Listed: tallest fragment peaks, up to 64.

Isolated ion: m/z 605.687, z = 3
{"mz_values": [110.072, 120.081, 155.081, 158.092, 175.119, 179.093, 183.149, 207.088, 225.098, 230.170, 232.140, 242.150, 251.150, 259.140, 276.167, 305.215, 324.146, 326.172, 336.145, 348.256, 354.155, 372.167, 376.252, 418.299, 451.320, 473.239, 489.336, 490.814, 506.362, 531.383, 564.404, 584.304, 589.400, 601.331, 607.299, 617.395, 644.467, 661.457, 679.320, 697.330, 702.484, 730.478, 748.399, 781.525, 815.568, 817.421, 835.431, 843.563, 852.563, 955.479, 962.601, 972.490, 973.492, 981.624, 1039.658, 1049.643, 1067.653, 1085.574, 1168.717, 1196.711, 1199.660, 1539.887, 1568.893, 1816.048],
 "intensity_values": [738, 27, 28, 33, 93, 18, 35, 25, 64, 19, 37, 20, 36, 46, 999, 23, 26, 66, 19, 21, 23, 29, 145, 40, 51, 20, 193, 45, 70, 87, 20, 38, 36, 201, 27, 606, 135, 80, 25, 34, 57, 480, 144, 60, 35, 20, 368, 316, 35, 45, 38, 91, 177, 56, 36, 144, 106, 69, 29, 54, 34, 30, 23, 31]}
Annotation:
m/z 175.119: y1 +R
m/z 276.167: y2 +T
m/z 601.331: y5 +PID
m/z 748.399: y6 +F
m/z 835.431: y7 +S
m/z 972.490: y8 +H
m/z 1085.574: y9 +L
m/z 376.252: b1 +(+304.21)-A
m/z 489.336: b2 +L
m/z 617.395: b3 +Q
m/z 730.478: b4 +L
m/z 843.563: b5 +L
m/z 490.814: b6^2 +H
m/z 1067.653: b7 +S
m/z 1539.887: b11
m/z 158.092: y1-NH3
m/z 259.140: y2-NH3
m/z 584.304: y5-NH3
m/z 817.421: y7-H2O
m/z 1049.643: b7-H2O
m/z 1196.711: b8-H2O
m/z 348.256: a1
m/z 589.400: a3
m/z 702.484: a4
m/z 815.568: a5
m/z 1039.658: a7
m/z 207.088: internal HS-H2O
m/z 225.098: internal HS
m/z 242.150: internal LQ
m/z 251.150: internal LH
m/z 326.172: internal PID
m/z 354.155: internal HSF-H2O
m/z 372.167: internal HSF
m/z 473.239: internal FPID
m/z 110.072: imm(H)
m/z 120.081: imm(F)
m/z 305.215: tag ion
Matches:
1) (+304.21)-ALQLLHSFPIDTR | firm, 99%
PTMs: a TMTpro tag on the N-terminus
Theoretical neutral mass: 1814.0375 Da
Backbone bonds with an ion: 10 of 12
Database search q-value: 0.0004
Protein: Ubiquitin-like modifier-activating enzyme 6 (UBA6, A0A9F2KUC4)
Taxon: Python bivittatus
Observed mass: 1814.039 Da
Order taken from the database: P9-D11

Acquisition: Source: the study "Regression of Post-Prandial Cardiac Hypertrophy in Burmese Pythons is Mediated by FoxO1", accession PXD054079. organism=Python bivittatus. Sample conditions: material: heart ventricle tissue; mixed: pooled feeding timepoints (TMT multiplex). Proteolytic enzyme: trypsin. For these measurements the instrument was Q Exactive HF-X. Fragment m/z values are singly charged equivalents where a charge could be assigned, and as recorded otherwise.